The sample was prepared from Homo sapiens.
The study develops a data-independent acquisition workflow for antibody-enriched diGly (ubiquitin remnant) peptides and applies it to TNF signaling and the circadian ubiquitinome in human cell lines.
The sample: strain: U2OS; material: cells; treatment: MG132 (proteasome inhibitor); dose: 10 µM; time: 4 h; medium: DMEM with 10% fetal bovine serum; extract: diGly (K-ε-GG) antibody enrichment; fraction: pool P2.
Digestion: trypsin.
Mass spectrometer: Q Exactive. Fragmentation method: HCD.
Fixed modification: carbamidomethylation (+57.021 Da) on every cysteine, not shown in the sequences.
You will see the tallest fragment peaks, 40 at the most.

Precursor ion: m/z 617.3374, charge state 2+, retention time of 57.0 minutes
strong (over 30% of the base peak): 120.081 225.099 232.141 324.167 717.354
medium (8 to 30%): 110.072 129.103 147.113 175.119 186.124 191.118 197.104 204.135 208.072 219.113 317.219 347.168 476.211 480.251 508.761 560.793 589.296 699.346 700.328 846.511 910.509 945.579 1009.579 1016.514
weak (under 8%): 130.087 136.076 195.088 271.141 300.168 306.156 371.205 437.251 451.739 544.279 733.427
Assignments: 147.11: y1, 204.14: y2, 317.22: y3, 910.51: y8, 1009.58: y9, 225.10: b2, 324.17: b3, 437.25: b4, 544.28: b10++, 129.10: y1-H2O, 130.09: y1-NH3, 186.12: y2-H2O, 733.43: y7-CH4SO, 846.51: y8-CH4SO, 945.58: y9-CH4SO, 306.16: b3-H2O, 197.10: a2, 110.07: Imm-H, 120.08: Imm-F
Putative peptide: SHVLVM[+15.9949]SFIGK
P(correct): 99%
Chemical formula: C56H92N14O15S | Theoretical neutral mass: 1232.6587 Da | Precursor error: +1.2 ppm | Bonds covered: 6 of 10 | Protein: Serine/threonine-protein kinase RIO1 (RIOK1, Q9BRS2) | Organism: Homo sapiens | Measured neutral mass: 1232.660 Da